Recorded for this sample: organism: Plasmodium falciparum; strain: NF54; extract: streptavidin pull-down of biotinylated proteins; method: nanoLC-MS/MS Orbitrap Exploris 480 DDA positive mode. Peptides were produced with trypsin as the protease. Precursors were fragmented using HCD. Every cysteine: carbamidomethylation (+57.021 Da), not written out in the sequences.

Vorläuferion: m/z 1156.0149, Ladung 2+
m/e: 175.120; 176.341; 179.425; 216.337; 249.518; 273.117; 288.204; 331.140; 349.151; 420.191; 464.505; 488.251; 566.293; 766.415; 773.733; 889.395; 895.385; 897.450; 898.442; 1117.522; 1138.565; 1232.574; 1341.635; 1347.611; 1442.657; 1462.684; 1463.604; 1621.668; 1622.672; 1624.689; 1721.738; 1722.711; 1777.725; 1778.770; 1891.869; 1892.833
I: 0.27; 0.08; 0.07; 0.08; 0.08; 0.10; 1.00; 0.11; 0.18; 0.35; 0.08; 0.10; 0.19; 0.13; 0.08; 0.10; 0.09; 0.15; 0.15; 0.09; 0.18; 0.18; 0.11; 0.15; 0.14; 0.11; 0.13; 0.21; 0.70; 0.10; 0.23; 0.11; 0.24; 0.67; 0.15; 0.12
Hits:
#1 FSNALGVCDDN(deam)GYMSIYDIR, moderate, 75%
Measured neutral mass: 2310.015 Da
Ion assignments: 175.120 (y1); 288.204 (y2); 331.140 (b3-H2O); 349.151 (b3); 420.191 (b4); 566.293 (y4); 766.415 (y6); 897.450 (y7); 1117.522 (y9); 1232.574 (y10); 1347.611 (y11); 1622.672 (y13); 1721.738 (y14); 1778.770 (y15); 1891.869 (y16)